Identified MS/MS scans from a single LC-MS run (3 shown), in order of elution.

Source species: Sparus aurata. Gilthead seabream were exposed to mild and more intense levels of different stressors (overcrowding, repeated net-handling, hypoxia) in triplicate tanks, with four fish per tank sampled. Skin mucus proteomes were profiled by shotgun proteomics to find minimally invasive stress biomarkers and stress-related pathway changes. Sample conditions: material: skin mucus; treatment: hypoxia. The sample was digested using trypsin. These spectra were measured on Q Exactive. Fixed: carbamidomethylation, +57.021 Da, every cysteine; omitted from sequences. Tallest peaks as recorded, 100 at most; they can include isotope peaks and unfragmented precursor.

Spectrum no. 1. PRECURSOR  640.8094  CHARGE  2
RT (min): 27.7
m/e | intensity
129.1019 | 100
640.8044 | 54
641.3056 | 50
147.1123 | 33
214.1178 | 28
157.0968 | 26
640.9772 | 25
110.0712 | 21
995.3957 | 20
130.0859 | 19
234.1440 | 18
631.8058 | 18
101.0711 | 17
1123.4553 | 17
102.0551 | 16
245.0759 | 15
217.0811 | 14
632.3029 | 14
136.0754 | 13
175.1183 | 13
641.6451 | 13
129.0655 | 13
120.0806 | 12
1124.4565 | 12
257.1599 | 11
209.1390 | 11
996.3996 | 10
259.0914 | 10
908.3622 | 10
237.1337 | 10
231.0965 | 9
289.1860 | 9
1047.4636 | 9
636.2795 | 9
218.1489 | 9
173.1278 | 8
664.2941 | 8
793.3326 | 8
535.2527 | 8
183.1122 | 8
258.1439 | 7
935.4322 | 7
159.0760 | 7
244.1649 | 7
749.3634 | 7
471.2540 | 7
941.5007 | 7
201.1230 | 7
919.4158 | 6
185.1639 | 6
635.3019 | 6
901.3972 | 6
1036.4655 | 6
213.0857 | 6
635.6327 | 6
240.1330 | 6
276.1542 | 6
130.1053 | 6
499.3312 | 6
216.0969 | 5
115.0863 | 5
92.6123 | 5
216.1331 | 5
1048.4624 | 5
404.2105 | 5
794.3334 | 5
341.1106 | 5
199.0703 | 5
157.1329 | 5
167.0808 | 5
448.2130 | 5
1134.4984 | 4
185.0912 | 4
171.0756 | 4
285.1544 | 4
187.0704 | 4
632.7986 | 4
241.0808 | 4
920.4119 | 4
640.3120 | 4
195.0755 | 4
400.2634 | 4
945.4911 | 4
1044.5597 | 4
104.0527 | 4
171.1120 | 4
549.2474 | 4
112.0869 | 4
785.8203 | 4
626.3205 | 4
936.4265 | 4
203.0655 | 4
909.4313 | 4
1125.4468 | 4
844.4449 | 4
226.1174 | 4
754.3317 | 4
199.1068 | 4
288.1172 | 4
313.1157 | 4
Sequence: EEIDREFQSK (prob. 99%)
Precursor error: -0.2 ppm; Explained intensity: 42%; Source protein: LSM14A mRNA processing body assembly factor a (LSM14A, A0A671TGE9); Location: 331-340; Organism: Sparus aurata
Fragment matches: 129.1019 y1-18, 640.8044 prec^2+, 641.3056 prec^2+ iso1, 147.1123 y1, 130.0859 y1-17, 234.1440 y2, 631.8058 prec-18^2+, 101.0711 Imm-Q, 102.0551 a1, 632.3029 prec-18^2+ iso1, 120.0806 Imm-F, 259.0914 b2, 231.0965 a2, 1047.4636 b8, 919.4158 b7, 901.3972 b7-18, 130.1053 y1-18 iso1, 216.1331 y2-18, 1048.4624 b8 iso1, 1134.4984 b9, 632.7986 prec-18^2+ iso2, 241.0808 b2-18, 920.4119 b7 iso1, 112.0869 Imm-R-17, 909.4313 y7, 754.3317 b6-18
Further peaks fit a co-eluting peptide: DETGELSSADEK, charge 2, m/z 640.78; its peaks: 245.0759 b2, 276.1542 y2, 549.2474 y5, 636.2795 y6, 749.3634 y7, 935.4322 y9

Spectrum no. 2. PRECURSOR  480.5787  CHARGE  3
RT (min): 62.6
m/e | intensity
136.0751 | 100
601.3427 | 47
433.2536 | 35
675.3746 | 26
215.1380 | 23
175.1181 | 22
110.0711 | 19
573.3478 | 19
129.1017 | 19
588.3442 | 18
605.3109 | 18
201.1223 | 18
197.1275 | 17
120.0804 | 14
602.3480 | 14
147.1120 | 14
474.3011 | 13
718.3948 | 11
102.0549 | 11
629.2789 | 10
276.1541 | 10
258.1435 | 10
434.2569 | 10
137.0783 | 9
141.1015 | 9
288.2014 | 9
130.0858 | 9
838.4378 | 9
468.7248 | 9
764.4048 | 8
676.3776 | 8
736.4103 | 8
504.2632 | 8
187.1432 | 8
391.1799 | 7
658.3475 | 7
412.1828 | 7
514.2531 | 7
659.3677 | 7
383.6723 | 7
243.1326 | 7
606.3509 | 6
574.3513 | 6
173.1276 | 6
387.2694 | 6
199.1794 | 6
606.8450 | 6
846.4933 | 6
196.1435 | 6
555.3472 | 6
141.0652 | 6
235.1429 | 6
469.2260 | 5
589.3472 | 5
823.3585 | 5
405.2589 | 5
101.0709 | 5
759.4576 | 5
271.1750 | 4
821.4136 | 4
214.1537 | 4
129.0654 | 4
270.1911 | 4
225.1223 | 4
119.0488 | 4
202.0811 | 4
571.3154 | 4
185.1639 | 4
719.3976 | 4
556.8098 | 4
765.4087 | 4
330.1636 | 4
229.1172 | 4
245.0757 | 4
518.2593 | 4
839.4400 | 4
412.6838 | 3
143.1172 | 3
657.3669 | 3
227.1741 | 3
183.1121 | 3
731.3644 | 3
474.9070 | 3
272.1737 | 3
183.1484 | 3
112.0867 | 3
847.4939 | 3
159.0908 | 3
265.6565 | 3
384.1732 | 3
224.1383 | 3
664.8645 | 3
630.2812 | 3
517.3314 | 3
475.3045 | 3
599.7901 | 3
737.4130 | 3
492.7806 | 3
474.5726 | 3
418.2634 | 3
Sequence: QLYVLGHDAMHR (prob. 99%)
Precursor error: +0.2 ppm; Explained intensity: 28%; Source protein: E1 ubiquitin-activating enzyme (uba7, A0A671XK77); Location: 12-23; Organism: Sparus aurata
Fragment matches: 136.0751 Imm-Y, 175.1181 y1, 110.0711 Imm-H, 629.2789 y5, 137.0783 Imm-Y iso1, 468.7248 y8^2+, 412.1828 y7^2+, 514.2531 y4, 383.6723 y6^2+, 469.2260 y8^2+ iso1, 823.3585 y7, 101.0709 a1, 214.1537 a2, 225.1223 b2-17, 518.2593 y9^2+, 412.6838 y7^2+ iso1, 474.9070 prec-18^3+ iso1, 112.0867 Imm-R-17, 384.1732 y6^2+ iso1, 224.1383 b2-18, 630.2812 y5 iso1, 599.7901 y10^2+, 474.5726 prec-18^3+
Further peaks fit a co-eluting peptide: RIYPAYSNSVLR, charge 3, m/z 480.26; its peaks: 270.1911 b2, 288.2014 y2, 387.2694 y3, 433.2536 b3, 474.3011 y4, 588.3442 y5, 601.3427 b5, 675.3746 y6, 764.4048 b6, 838.4378 y7

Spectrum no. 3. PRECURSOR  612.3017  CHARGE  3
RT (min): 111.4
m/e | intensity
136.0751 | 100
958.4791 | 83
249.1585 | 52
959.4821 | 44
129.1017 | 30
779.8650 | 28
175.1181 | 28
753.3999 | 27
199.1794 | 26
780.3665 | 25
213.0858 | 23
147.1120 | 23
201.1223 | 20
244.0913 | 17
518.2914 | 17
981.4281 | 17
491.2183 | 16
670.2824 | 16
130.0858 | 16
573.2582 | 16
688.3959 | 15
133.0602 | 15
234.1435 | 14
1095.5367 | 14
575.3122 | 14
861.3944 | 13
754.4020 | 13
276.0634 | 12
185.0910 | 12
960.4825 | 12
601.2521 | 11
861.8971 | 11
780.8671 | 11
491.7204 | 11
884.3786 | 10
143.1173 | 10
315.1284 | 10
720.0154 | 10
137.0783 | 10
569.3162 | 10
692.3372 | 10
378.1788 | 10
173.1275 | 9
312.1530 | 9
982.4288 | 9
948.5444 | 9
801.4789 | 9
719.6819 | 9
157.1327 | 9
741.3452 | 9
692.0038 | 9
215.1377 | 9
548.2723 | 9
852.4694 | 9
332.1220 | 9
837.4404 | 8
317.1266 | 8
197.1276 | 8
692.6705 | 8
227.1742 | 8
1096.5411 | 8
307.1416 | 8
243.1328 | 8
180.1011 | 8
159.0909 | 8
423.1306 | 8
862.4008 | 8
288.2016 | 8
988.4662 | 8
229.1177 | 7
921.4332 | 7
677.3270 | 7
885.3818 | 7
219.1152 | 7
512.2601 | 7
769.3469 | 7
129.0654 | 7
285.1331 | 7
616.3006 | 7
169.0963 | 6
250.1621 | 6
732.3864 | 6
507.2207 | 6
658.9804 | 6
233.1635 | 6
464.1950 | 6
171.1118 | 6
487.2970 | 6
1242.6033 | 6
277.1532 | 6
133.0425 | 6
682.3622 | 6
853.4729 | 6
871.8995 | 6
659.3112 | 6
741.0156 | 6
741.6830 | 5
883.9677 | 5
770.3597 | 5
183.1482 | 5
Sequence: LYGMQFHPEVDLTER (prob. 90%)
Precursor error: +6.2 ppm; Explained intensity: 40%; Source protein: GMP synthase [glutamine-hydrolyzing] (GMPS, A0A671YCN0); Location: 185-199; Organism: Sparus aurata
Fragment matches: 136.0751 Imm-Y, 958.4791 y8, 249.1585 a2, 959.4821 y8 iso1, 779.8650 y13^2+, 175.1181 y1, 780.3665 y13^2+ iso1, 518.2914 y4, 1095.5367 y9, 861.3944 y14^2+, 960.4825 y8 iso2, 861.8971 y14^2+ iso1, 780.8671 y13^2+ iso2, 137.0783 Imm-Y iso1, 548.2723 y9^2+, 317.1266 internal GMQ, 1096.5411 y9 iso1, 862.4008 y14^2+ iso2, 677.3270 y11-17^2+, 250.1621 a2 iso1, 732.3864 y6, 464.1950 internal GMQF, 1242.6033 y10, 277.1532 b2